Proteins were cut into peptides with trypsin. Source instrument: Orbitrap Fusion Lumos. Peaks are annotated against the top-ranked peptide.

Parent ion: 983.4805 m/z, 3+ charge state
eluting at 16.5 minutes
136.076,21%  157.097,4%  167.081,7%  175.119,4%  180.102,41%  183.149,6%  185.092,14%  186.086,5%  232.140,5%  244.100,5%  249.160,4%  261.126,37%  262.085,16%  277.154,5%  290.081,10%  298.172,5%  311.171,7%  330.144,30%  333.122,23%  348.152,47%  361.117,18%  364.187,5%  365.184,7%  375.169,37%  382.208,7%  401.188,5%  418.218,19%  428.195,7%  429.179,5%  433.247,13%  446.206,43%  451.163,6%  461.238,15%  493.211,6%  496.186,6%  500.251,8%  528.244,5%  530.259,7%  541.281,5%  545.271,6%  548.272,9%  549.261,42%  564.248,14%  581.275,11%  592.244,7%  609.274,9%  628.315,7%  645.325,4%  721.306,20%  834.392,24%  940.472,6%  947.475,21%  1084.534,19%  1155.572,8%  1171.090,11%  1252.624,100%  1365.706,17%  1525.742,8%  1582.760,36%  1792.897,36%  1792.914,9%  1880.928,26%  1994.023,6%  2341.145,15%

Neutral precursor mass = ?
The m/z less the proton mass (1.00728), all multiplied by 3, is 2947.420 Da.

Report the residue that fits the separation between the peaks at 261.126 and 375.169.
Between the peaks lies a gap of 114.043, matching asparagine (N), for which the residue mass is 114.043.

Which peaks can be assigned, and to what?
y1 +R = 175.119 | y2 +G = 232.140 | y3 +W = 418.218 | y4 +M = 549.261 | y6 +GD = 721.306 | y7 +L = 834.392 | y8 +L = 947.475 | y9 +H = 1084.534 | y10 +A = 1155.572 | y11 +P = 1252.624 | y12 +L = 1365.706 | y13 +C(cam) = 1525.742 | y14 +G = 1582.760 | y16 +PI = 1792.897 | y17++ +S = 940.472 | b2 +LM(ox) = 261.126 | b3 +N = 375.169 | b4 +A = 446.206 | b5 +Y = 609.274 | b3-CH4SO = 311.171 | b4-CH4SO = 382.208 | b4-H2O = 428.195 | b4-NH3 = 429.179 | b5-CH4SO = 545.271 | b5-NH3 = 592.244 | a5 = 581.275 | internal PS-CO = 157.097 | internal PS-H2O = 167.081 | internal PS = 185.092 | internal NA = 186.086 | internal YI-CO = 249.160 | internal M(ox)N = 262.085 | internal YI = 277.154 | internal YPS-H2O = 330.144 | internal M(ox)NA = 333.122 | internal YPS = 348.152 | internal SYI = 364.187 | internal PSYI = 461.238 | internal M(ox)NAY = 496.186 | internal PIGC(cam)L = 541.281 | internal PSYIS = 548.272 | internal PSYISP = 645.325 | Y immonium = 136.076

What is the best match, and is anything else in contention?
LM(ox)NAYPSYISPIGC(cam)LPAHLLGDMWGR (near certain, 99%)

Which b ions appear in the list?
b2, b3, b4 and b5.

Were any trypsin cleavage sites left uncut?
Missed sites: 0.